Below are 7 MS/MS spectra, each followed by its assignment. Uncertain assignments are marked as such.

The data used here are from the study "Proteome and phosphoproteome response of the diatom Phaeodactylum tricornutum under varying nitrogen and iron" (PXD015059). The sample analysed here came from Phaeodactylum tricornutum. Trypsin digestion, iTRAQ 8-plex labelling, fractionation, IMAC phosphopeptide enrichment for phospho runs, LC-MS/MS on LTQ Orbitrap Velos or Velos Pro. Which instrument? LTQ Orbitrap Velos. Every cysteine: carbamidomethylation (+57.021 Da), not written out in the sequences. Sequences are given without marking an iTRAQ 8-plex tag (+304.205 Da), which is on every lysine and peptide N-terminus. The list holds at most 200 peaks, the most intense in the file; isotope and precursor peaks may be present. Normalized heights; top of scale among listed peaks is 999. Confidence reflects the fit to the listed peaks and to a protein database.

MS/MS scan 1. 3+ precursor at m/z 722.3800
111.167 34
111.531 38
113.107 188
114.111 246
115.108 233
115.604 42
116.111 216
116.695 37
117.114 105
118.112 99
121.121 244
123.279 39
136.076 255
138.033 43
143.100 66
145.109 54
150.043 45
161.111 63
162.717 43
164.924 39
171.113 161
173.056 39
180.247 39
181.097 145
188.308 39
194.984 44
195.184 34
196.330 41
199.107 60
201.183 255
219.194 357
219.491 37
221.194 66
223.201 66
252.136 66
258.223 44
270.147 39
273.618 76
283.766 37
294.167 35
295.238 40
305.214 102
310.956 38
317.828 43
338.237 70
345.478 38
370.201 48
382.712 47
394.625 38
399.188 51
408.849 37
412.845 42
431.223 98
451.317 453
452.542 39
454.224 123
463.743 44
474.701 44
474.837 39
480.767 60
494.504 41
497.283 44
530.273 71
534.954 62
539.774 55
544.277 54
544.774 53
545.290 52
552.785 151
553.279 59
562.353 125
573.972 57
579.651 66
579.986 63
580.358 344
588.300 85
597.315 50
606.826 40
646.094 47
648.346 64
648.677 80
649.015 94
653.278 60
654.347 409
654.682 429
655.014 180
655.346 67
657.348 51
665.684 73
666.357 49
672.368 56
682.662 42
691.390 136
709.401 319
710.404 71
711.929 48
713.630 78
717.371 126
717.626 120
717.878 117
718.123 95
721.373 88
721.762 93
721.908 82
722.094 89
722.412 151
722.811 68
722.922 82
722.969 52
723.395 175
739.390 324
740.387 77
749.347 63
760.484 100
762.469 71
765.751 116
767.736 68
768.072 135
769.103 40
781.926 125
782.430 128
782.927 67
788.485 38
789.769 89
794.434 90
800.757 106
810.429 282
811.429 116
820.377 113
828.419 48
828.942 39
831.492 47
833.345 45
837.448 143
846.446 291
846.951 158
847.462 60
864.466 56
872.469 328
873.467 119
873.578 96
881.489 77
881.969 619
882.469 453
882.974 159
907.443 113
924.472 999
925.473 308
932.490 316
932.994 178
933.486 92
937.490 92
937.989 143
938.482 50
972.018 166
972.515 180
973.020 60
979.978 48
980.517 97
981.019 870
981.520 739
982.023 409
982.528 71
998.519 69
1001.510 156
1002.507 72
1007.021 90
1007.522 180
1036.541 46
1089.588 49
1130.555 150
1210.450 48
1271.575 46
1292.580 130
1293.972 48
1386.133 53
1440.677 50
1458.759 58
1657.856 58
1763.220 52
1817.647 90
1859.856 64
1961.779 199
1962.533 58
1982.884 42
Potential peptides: {"YPS[Phospho]KEYEEK": "probable", "Y[Phospho]PSKEYEEK": "unlikely"}
These differ only in where the modification sits.
Ions assigned (top candidate): y1+ 451.317, y2+ 580.358, y4+ 872.469, y3+ 709.401, imm. Y 136.076, reporter ion 114.111, reporter ion 121.121, reporter ion 115.108, reporter ion 116.111, reporter ion 113.107, y5+ 1001.510, y3-H2O+ 691.390, y2-H2O+ 562.353, y4+ M+1 873.467, reporter ion 117.114, tag ion 305.214, reporter ion 118.112, y5+ M+1 1002.507, y3+ M+1 710.404

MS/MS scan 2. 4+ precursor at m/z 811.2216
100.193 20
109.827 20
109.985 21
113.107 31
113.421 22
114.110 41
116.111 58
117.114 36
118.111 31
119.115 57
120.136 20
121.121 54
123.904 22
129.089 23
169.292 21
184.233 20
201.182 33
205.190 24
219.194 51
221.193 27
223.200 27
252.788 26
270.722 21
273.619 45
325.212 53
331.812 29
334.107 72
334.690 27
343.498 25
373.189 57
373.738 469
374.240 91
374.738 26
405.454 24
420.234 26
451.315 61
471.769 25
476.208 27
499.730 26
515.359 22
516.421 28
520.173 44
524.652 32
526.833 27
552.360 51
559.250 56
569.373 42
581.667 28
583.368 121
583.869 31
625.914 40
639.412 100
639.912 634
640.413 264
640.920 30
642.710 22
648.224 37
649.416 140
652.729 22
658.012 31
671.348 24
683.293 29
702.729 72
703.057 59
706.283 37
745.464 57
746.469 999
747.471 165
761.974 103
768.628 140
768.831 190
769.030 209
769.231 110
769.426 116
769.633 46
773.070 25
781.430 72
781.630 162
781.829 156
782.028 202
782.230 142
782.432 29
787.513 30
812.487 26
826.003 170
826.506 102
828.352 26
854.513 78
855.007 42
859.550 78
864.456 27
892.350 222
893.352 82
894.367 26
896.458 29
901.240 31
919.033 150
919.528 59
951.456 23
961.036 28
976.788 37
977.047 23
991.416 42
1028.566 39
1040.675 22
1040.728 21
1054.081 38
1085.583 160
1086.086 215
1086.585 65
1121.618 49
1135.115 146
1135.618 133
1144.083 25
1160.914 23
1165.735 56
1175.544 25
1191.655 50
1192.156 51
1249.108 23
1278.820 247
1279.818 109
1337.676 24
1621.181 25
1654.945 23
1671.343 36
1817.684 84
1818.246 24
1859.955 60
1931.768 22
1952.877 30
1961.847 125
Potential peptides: {"DKISLIPFQGEM[Oxidation]ADVLLPPTK isolated at M+1": "confident"}
Ions assigned: y4+ 746.469, b6++ 639.912, y4++ 373.738, b6++ M+1 640.413, b6+ 1278.820, b14++ M+1 1086.086, b9++ 826.003, y4+ M+1 747.471, b14++ 1085.583, b11++ 919.033, b15++ 1135.115, y3+ 649.416, b15++ M+1 1135.618, b5++ 583.368, b6+ M+1 1279.818, b8++ 761.974, b9++ M+1 826.506, y4++ M+1 374.240, y5+ 859.550, b10++ 854.513, int GEM[Oxidation] 334.107, b14++ M+2 1086.585, y1+ 451.315, b11++ M+1 919.528, reporter ion 116.111, int PFQ 373.189, reporter ion 119.115, b5+ 1165.735, int PFQGE 559.250, reporter ion 121.121, y3++ 325.212, b16++ M+1 1192.156, y2+ 552.360, b16++ 1191.655, b10++ M+1 855.007, reporter ion 114.110, int PFQGEM[Oxidation] 706.283, reporter ion 117.114, b5++ M+1 583.869, reporter ion 118.111, reporter ion 113.107, b6++ M+2 640.920, b4++ 526.833, b1+ 420.234, y4++ M+2 374.738, y13-CH4SO+ 1654.945

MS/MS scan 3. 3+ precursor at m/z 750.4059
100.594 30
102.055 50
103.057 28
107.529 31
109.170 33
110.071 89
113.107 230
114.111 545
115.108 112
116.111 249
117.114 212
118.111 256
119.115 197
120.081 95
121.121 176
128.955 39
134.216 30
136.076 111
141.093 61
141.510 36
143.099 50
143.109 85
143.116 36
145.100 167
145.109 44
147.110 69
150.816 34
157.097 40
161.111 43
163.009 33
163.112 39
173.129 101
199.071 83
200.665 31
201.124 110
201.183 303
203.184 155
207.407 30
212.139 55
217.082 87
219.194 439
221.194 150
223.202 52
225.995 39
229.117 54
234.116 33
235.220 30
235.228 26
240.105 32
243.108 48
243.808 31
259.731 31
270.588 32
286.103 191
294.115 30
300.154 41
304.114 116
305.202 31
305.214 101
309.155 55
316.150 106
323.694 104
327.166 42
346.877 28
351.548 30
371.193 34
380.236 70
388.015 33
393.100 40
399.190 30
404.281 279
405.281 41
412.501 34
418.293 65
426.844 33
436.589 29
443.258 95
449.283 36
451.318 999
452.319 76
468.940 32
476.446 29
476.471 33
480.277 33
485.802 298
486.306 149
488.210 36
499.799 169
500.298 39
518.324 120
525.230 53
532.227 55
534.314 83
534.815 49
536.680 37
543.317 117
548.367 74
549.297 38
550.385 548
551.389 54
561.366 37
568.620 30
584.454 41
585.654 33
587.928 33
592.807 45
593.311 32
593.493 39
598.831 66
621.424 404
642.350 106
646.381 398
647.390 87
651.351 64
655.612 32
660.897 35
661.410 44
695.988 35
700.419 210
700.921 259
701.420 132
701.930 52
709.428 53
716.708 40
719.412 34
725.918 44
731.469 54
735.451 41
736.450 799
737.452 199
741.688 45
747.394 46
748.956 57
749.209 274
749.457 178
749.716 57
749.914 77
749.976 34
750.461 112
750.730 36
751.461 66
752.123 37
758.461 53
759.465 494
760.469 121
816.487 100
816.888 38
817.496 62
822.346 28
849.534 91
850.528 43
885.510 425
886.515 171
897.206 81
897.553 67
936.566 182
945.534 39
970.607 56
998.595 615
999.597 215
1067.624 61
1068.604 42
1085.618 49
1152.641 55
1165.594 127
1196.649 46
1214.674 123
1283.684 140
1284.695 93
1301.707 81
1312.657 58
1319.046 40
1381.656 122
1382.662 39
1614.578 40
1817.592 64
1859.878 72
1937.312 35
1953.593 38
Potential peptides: {"VNQIGS[Phospho]ISESIDAVK isolated at M+1": "confident"}
Ions assigned: y1+ 451.318, y4+ 736.450, b7-H3PO4+ 998.595, y2+ 550.385, reporter ion 114.111, b4+ 759.465, b6-H3PO4+ 885.510, y3+ 621.424, b3+ 646.381, b1+ 404.281, reporter ion 118.111, reporter ion 116.111, reporter ion 113.107, b7-H3PO4+ M+1 999.597, reporter ion 117.114, y4+ M+1 737.452, reporter ion 119.115, int SES-H2O 286.103, y6+ 936.566, reporter ion 121.121, b6-H3PO4+ M+1 886.515, b8-H2O+ 1165.594, b9-H3PO4+ 1214.674, b10-H2O+ 1381.656, b4+ M+1 760.469, b2+ 518.324, int SES 304.114, reporter ion 115.108, int IS 201.124, int SID 316.150, int IS-CO 173.129, tag ion 305.214, b5+ 816.487, y5+ 849.534, int SE 217.082, b3+ M+1 647.390, int SE-H2O 199.071, b10-H3PO4+ 1301.707, y1+ M+1 452.319, b5+ M+1 817.496, y8+ 1152.641, y2+ M+1 551.389, int ID 229.117, a4+ 731.469, imm. E 102.055, b8-H3PO4+ 1085.618, int NQ 243.108, y5+ M+1 850.528, b1+ M+1 405.281, int IDA 300.154, b10-H2O+ M+1 1382.662

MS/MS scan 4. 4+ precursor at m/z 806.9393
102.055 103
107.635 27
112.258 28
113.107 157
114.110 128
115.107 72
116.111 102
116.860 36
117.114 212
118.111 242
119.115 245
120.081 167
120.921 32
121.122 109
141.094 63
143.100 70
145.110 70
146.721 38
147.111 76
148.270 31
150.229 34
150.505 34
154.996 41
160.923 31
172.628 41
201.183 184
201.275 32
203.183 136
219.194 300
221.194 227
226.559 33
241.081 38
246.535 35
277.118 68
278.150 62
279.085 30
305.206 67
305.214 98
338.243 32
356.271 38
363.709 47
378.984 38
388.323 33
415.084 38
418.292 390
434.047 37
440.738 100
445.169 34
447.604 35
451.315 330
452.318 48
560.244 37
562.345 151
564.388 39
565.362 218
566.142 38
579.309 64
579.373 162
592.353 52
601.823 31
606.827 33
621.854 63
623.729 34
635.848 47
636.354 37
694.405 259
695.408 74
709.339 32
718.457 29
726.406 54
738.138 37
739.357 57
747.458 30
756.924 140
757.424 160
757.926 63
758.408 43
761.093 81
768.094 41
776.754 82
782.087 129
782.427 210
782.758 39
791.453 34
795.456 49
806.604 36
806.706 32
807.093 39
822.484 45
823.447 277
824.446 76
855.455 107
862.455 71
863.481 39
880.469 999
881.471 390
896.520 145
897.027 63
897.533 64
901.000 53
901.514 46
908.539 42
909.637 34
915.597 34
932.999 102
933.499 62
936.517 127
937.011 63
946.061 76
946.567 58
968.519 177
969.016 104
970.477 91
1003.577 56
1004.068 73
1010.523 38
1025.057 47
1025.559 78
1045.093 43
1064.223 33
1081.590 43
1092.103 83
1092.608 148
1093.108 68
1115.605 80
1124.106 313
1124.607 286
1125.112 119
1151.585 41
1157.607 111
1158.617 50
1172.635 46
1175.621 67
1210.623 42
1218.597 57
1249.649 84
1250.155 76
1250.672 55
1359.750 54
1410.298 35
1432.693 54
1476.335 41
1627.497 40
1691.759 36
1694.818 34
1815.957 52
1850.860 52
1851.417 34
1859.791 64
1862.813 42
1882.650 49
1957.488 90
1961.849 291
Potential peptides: {"IFEEGPPTIAKVDTFDEM[Oxidation]QK isolated at M+1": "confident"}
Ions assigned: b5+ 880.469, b5+ M+1 881.471, b1+ 418.292, y1+ 451.315, y14++ 1124.106, y14++ M+1 1124.607, b4+ 823.447, b3+ 694.405, reporter ion 119.115, reporter ion 118.111, b2+ 565.362, reporter ion 117.114, y15+++ M+1 782.427, y11++ 968.519, y2+ 579.373, reporter ion 113.107, y2-NH3+ 562.345, y14-CH4SO++ M+1 1092.608, b11++ 896.520, y15+++ 782.087, reporter ion 114.110, y11-CH4SO++ 936.517, y14++ M+2 1125.112, b8-H2O+ 1157.607, reporter ion 121.122, y4+ 855.455, y11++ M+1 969.016, imm. E 102.055, y10++ 932.999, reporter ion 116.111, tag ion 305.214, y5+ 970.477, b17++ 1249.649, y14-CH4SO++ 1092.103, y14-NH3++ 1115.605, y12++ M+1 1025.559, b17++ M+1 1250.155, b12++ 946.061, b4+ M+1 824.446, b3+ M+1 695.408, b13++ M+1 1004.068, reporter ion 115.107, b5-H2O+ 862.455, y14-CH4SO++ M+2 1093.108, int FE 277.118, b8+ 1175.621, b11++ M+2 897.533, y11-CH4SO++ M+1 937.011, b11++ M+1 897.027, y10++ M+1 933.499, b12++ M+1 946.567, y7+ 1218.597, b13++ 1003.577, b17++ M+2 1250.672, b10+ 1359.750, y9+ 1432.693, y3+ 726.406, y10-CH4SO++ 901.000, b8-H2O+ M+1 1158.617, a4+ 795.456, y1+ M+1 452.318, y12++ 1025.057, y3++ 363.709, y15++ 1172.635, y10-CH4SO++ M+1 901.514, b14-H2O++ 1045.093, y15+++ M+2 782.758, y4-CH4SO+ 791.453

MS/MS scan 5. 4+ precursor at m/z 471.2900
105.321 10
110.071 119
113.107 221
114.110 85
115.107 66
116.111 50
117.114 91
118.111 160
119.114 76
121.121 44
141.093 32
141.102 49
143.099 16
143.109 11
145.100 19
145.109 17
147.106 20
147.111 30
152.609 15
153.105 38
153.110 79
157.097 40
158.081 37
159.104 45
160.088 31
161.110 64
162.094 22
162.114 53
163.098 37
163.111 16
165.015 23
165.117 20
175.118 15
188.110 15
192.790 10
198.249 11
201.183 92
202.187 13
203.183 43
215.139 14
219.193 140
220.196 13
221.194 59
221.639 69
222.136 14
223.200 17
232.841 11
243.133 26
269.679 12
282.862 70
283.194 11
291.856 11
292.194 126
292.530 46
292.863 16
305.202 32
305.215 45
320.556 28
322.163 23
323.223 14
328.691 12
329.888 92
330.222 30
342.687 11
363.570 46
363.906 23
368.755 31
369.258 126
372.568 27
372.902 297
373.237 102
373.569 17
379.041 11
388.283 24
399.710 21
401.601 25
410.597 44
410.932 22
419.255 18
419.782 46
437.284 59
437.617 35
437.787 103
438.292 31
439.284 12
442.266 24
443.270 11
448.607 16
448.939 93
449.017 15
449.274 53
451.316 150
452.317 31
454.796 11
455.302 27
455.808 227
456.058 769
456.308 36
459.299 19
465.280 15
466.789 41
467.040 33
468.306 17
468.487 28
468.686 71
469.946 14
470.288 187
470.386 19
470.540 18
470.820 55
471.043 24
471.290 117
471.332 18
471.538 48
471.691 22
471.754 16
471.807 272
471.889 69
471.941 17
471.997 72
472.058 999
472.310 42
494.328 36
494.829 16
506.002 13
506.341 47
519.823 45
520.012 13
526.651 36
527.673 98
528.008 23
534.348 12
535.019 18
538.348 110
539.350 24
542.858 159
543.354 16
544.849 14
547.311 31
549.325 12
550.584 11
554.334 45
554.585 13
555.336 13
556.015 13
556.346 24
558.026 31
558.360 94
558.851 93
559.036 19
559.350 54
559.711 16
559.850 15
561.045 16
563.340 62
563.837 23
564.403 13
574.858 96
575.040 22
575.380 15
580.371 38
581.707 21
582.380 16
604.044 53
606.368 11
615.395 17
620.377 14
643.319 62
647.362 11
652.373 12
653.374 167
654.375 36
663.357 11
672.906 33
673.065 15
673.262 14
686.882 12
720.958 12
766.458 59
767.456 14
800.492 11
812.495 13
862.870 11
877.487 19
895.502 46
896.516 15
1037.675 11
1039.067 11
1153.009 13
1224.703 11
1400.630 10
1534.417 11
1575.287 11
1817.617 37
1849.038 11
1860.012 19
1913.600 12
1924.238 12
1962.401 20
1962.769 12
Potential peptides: {"HKLEIDSK": "confident"}
Ions assigned: b4+++ 372.902, reporter ion 113.107, y3+ 653.374, reporter ion 118.111, y1+ 451.316, b2+++ 292.194, imm. H 110.071, prec++++ 471.290, y2+ 538.348, b2++ 437.787, b4+++ M+1 373.237, b4++ 558.851, b6+++ 448.939, b3+++ 329.888, reporter ion 117.114, reporter ion 114.110, reporter ion 119.114, b1++ 221.639, reporter ion 115.107, y4+ 766.458, b4++ M+1 559.350, b6+++ M+1 449.274, reporter ion 116.111, prec++++ M+1 471.538, b2+++ M+1 292.530, y5+ 895.502, tag ion 305.215, reporter ion 121.121, b5+++ 410.597, prec-H2O++++ 466.789, b3++ 494.328, y3+ M+1 654.375, prec-NH3++++ 467.040, b6++ 672.906, b2++ M+1 438.292, y1+ M+1 452.317, b3+++ M+1 330.222, y2+ M+1 539.350, b1+ 442.266, b5+++ M+1 410.932, y5-H2O+ 877.487, b4+++ M+2 373.569, b5++ 615.395, b2+++ M+2 292.863, b3++ M+1 494.829, y5+ M+1 896.516, b4++ M+2 559.850, b1++ M+1 222.136, y4+ M+1 767.456, y2++ 269.679, b1+ M+1 443.270

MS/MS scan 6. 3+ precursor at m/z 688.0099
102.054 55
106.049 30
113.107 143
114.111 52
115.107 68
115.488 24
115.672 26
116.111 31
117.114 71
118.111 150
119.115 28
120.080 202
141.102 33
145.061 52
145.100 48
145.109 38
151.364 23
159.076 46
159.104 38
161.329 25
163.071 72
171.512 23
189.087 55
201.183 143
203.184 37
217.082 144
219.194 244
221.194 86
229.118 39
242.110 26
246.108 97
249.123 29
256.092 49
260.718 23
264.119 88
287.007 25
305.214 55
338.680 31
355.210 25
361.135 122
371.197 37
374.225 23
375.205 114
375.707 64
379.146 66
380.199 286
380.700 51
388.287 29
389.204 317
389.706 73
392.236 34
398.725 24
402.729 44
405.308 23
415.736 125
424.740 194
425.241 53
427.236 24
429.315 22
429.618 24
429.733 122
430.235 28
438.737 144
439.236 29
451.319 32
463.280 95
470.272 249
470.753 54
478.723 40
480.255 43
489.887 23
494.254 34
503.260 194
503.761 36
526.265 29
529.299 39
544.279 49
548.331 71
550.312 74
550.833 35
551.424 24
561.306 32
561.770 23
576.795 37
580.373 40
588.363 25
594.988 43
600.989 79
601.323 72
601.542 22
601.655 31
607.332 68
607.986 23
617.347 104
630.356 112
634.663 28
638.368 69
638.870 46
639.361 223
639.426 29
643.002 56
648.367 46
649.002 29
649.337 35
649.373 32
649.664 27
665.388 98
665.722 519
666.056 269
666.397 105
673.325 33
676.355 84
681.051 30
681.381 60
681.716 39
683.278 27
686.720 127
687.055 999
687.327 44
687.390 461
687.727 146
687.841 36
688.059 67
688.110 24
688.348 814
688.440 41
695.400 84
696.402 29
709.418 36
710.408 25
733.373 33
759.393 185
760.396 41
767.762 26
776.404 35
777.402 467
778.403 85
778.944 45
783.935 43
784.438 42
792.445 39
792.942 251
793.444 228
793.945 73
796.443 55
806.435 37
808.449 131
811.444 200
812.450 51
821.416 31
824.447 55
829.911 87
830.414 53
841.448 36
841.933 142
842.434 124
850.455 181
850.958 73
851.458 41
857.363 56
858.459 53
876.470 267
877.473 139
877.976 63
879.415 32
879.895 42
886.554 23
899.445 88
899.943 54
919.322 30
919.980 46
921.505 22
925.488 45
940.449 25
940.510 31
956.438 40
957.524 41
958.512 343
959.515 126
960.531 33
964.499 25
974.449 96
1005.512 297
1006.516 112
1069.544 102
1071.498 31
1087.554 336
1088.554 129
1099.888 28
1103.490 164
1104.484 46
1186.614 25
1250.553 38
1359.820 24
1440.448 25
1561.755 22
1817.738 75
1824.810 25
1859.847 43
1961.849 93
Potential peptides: unassigned

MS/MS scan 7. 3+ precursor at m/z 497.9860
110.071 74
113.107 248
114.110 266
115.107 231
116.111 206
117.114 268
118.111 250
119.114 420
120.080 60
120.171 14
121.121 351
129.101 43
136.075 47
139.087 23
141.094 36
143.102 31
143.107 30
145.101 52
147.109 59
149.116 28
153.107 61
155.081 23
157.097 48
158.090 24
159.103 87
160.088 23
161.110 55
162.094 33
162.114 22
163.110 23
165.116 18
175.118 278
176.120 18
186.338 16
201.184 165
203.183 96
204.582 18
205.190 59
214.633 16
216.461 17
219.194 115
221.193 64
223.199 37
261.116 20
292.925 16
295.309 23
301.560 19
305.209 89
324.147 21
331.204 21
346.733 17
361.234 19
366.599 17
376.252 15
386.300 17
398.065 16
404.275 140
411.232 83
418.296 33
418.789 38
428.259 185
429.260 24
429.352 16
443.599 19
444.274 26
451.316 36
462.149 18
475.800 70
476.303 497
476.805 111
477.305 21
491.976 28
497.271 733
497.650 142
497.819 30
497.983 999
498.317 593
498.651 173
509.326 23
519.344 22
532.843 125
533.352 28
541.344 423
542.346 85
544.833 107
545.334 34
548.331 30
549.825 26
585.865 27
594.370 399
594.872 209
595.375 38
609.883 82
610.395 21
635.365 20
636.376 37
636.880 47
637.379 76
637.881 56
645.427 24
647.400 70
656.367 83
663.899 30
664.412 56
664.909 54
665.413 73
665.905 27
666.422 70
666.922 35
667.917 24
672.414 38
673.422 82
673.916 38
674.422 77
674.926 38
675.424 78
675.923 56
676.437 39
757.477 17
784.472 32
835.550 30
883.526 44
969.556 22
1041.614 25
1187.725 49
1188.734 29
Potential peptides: {"VKDLPGVR": "confident"}
Ions assigned: prec+++ 497.983, prec+++ M+1 498.317, b3++ 476.303, y5+ 541.344, reporter ion 119.114, reporter ion 121.121, y1+ 175.118, reporter ion 117.114, reporter ion 114.110, reporter ion 118.111, reporter ion 113.107, reporter ion 115.107, reporter ion 116.111, y4+ 428.259, prec+++ M+2 498.651, b1+ 404.275, b4++ 532.843, b3++ M+1 476.805, y7++ 544.833, tag ion 305.209, y5+ M+1 542.346, y6+ 656.367, y4-NH3+ 411.232, b6++ 609.883, b2++ 418.789, y7++ M+1 545.334, b4++ M+1 533.352, prec-H2O+++ 491.976, y4+ M+1 429.260, y1-NH3+ 158.090, b3++ M+2 477.305, b6++ M+1 610.395, y3+ 331.204, y1+ M+1 176.120, y4++ 214.633